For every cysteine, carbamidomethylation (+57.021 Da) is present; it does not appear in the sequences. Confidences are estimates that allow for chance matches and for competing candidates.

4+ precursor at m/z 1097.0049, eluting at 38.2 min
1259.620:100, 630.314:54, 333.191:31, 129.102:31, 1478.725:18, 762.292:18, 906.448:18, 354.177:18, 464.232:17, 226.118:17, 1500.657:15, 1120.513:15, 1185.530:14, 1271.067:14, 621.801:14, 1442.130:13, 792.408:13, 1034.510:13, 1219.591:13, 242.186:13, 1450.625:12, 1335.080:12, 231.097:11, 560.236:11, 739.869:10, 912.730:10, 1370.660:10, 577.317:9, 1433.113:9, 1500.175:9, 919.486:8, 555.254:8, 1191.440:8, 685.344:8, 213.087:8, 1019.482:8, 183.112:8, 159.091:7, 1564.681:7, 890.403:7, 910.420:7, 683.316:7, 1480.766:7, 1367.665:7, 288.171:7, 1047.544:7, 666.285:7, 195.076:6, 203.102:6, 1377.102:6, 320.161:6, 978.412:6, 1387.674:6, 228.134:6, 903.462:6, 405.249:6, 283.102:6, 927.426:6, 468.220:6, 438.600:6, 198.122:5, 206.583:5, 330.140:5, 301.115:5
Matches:
1) LKYGTELNQGDMKPPSYDSDEGNETEVQPQQNSQLMWK - very likely, 90%
Modifications: none; Formula: C187H286N50O68S2; Calculated mass: 4383.9900 Da; Intensity explained: 70%; Backbone bonds with an ion: 17 of 37; Species: Homo sapiens; Order taken from the database: L1-K2, G4-N8, G10-D11, M12-K13, P14-D18, S19-D20, E21-E24, T25-V27, P29-Q30, S33-Q34, W37-K38
Identified fragments: [(333.191, "y2"), (464.232, "y3"), (577.317, "y4"), (792.408, "y6"), (906.448, "y7"), (1034.510, "y8"), (1259.620, "y10"), (630.314, "y10(2+)"), (1387.674, "y11"), (242.186, "b2"), (405.249, "b3"), (919.486, "b8"), (1047.544, "b9"), (1219.591, "b11"), (1478.725, "b13"), (739.869, "b13(2+)"), (1019.482, "b18(2+)"), (1120.513, "b20(2+)"), (1335.080, "b24(2+)"), (129.102, "y1-H2O"), (621.801, "y10-NH3(2+)"), (1370.660, "y11-NH3"), (685.344, "y11-H2O(2+)"), (1377.102, "b25-NH3(2+)"), (198.122, "int(QP-CO)"), (203.102, "int(TE-CO)"), (213.087, "int(TE-H2O)"), (226.118, "int(QP)"), (228.134, "int(LN)"), (231.097, "int(TE)"), (301.115, "int(QGD)"), (330.140, "int(QNS)"), (354.177, "int(QPQ)"), (468.220, "int(PQQN)"), (555.254, "int(PQQNS)"), (560.236, "int(PPSYD)"), (159.091, "immonium W")]

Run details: Origin (species): Homo sapiens. Peptides were produced with trypsin as the protease. MS used: Orbitrap Fusion Lumos.